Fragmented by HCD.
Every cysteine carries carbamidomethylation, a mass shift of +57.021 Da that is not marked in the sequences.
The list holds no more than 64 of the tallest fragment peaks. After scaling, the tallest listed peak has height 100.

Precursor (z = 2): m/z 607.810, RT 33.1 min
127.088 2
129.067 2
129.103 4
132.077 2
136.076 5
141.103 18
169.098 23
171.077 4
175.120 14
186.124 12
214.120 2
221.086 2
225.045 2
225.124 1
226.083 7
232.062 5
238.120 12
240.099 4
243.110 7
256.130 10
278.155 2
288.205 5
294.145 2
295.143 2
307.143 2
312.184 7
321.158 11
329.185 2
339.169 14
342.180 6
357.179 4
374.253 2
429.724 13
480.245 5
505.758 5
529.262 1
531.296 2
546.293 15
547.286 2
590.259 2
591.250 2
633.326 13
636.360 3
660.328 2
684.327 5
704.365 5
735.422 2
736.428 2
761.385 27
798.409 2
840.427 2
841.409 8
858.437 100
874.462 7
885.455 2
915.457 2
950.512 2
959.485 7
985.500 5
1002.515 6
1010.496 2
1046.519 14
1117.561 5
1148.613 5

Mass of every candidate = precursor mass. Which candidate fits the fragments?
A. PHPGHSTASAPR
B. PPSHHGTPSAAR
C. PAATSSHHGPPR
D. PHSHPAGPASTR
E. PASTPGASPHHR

PASTPGASPHHR, listed as E.

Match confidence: 0.99
Fragment matches: [(129.067, "GA internal"), (141.103, "a2"), (169.098, "b2"), (175.120, "y1"), (238.120, "b3-18"), (256.130, "b3"), (312.184, "y2"), (329.185, "a4"), (339.169, "b4-18"), (357.179, "b4"), (429.724, "y8^2+"), (480.245, "y9^2+"), (529.262, "y4-17"), (546.293, "y4"), (633.326, "y5"), (704.365, "y6"), (761.385, "y7"), (840.427, "y8-18"), (841.409, "y8-17"), (858.437, "y8"), (959.485, "y9"), (1046.519, "y10"), (1117.561, "y11")]